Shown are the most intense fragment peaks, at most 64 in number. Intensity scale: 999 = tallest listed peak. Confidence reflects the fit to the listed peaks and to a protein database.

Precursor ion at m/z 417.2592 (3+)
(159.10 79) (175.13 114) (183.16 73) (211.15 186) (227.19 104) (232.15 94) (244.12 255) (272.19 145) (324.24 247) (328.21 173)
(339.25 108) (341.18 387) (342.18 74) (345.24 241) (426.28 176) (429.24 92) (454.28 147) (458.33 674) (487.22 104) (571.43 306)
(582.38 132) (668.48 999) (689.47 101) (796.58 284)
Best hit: PGWIKPIIIGR (near certain)
PTMs: none; Formula: C61H100N16O12; Error: -11.9 ppm; Protein match: Isocitrate dehydrogenase [NADP] (IDH1, A0A671YFF8); Species: Sparus aurata; Specificity: one end was not made by the enzyme; Residues the ladder does not order: P1-W3
Marked peaks: 175.13 (y1) | 232.15 (y2) | 345.24 (y3) | 458.33 (y4) | 571.43 (y5) | 668.48 (y6) | 796.58 (y7) | 341.18 (b3) | 454.28 (b4) | 582.38 (b5) | 328.21 (y3-NH3) | 426.28 (a4) | 159.10 (immonium W)

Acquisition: Material from Sparus aurata was analysed. Experimental condition: material: liver (pool of three fish); time: t2 (end of 4-week cold maintenance at 11 °C); medium: experimental feed formulation; setting: recirculating aquaculture system tanks; extract: urea/thiourea/CHAPS protein extract, filter-aided tryptic digest. Digested with trypsin. Measurements were performed with Q-Tof Ultima as the instrument. Fragment tolerance: 0.5 m/z.